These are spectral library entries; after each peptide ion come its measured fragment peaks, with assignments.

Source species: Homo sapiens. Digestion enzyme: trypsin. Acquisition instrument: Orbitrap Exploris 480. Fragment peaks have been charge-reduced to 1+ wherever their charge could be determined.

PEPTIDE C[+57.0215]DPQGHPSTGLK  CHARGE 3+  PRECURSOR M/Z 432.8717
139.050   24
141.066   9 [TG-H2O internal]
143.597   8
144.011   7
147.113   59 [y1]
152.111   7
157.061   32
159.076   14 [TG internal]
167.082   26 [PS-H2O internal]
167.093   15 [GH-CO internal]
171.022   15
175.119   48
185.056   49
185.092   16 [PS internal]
187.071   6
195.088   13 [GH internal]
198.124   12 [PQ-CO internal]
204.080   10
213.033   17
218.150   7
226.119   32 [PQ internal]
230.059   78
231.044   9
233.096   10
234.145   12
248.070   21 [a2]
259.039   14
260.197   6 [y2]
276.065   43 [b2]
283.140   14 [PQG internal]
301.679   23 [y6^2+]
303.214   15
317.218   8 [y3]
341.186   17 [y10^3+]
343.162   8 [PSTG internal]
345.176   9
351.142   8
362.204   8
372.675   9
392.204   19
398.720   7 [y8^2+]
418.266   12 [y4]
420.199   23 [PQGH internal]
428.251   10
453.744   13 [y9-H2O^2+]
454.239   20 [y9-NH3^2+]
456.245   7 [PSTGL internal]
462.750   11 [y9^2+]
472.250   6
473.235   14
490.262   10
493.757   17
505.298   16 [y5]
511.275   79 [y10^2+]
568.788   7 [y11^2+]
584.340   7 [y6-H2O]
602.351   100 [y6]
678.312   12
739.409   8 [y7]
762.355   10
796.432   43 [y8]
875.439   9
907.466   9 [y9-NH3]
924.490   11 [y9]
How sure: 99%

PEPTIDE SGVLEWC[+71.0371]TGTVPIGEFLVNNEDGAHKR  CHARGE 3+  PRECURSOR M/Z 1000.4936
211.144   9 [PI internal]
215.139   6 [LE-CO internal]
216.134   9 [a3]
242.114   9 [TGT-H2O internal]
243.134   32 [LE internal]
244.129   99 [b3]
260.124   9 [TGT internal]
268.166   7 [PIG internal]
303.214   8 [y2]
327.167   7
328.150   8
329.218   9 [a4]
334.140   7 [GEF internal]
341.183   8
355.162   9
357.214   30 [b4]
361.133   9 [WC[+71.0371] internal]
373.173   12
387.188   6
397.208   19 [PIGE internal]
416.160   16
429.214   8 [LEW internal]
434.171   6 [C[+71.0371]TGT internal]
440.277   10 [y3]
458.261   19 [a5]
468.246   17 [b5-H2O]
486.256   48 [b5]
515.228   10
544.277   10 [PIGEF internal]
568.332   57 [y5]
627.316   10
644.341   12 [a6]
654.324   7 [b6-H2O]
657.361   12 [PIGEFL internal]
672.335   24 [b6]
683.359   14 [y6]
793.390   12 [y14^2+]
812.407   8 [y7]
846.382   11 [b7]
889.946   8 [y16-NH3^2+]
898.459   91 [y16^2+]
926.444   15 [y8]
947.994   19 [y17^2+]
998.522   10 [y18^2+]
1018.528   7
1023.464   9 [y9-NH3]
1027.027   42 [y19^2+]
1040.488   49 [y9]
1069.046   8 [y20-NH3^2+]
1077.552   56 [y20^2+]
1139.555   32 [y10]
1155.569   7 [y21-H2O^2+]
1164.574   72 [y21^2+]
1186.558   11 [b11-H2O]
1249.105   8 [y22-NH3^2+]
1252.640   18 [y11]
1257.614   56 [y22^2+]
1313.633   10 [y23-NH3^2+]
1322.138   26 [y23^2+]
1378.690   6 [y24^2+]
1399.710   19 [y12]
1585.773   30 [y14]
1778.892   13 [y16-NH3]
1795.910   100 [y16]
How sure: 90%

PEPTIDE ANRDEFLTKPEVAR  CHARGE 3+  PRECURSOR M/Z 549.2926
155.118   3
158.092   2 [a2]
175.119   15 [y1]
186.123   2
187.144   37 [LT-CO internal]
197.128   5 [LT-H2O internal]
199.108   3 [PE-CO internal]
199.180   12
200.139   3
212.139   4 [TK-H2O internal]
215.139   14 [LT internal]
227.102   6 [PE internal]
229.129   5 [y2-NH3]
230.150   15 [TK internal]
252.109   6
262.151   6
275.207   2
286.163   23 [y5^2+]
306.159   3
326.171   5 [PEV internal]
345.224   9 [y3]
350.211   3 [y6^2+]
353.169   7
366.152   3
377.178   3
385.220   3
409.711   3
433.740   2
457.213   2 [b4]
470.276   4
474.268   9 [y4]
479.235   4
486.267   4
529.274   3 [b9-H2O^2+]
531.249   3
540.255   5
543.623   4 [p-NH3^3+]
554.293   4 [y5-NH3]
558.264   2 [a5]
571.319   100 [y5]
586.258   16 [b5]
599.351   5
645.325   3
646.864   2
680.307   2
699.415   11 [y6]
700.842   3
705.332   4 [a6]
709.849   5
710.349   5
733.326   27 [b6]
755.441   10
761.438   2
800.463   15 [y7]
818.415   14 [a7]
846.410   22 [b7]
866.474   5
884.483   20
903.433   9
919.462   8 [a8]
929.447   9 [b8-H2O]
947.458   17 [b8]
964.487   3
1075.553   8 [b9]
How sure: 99%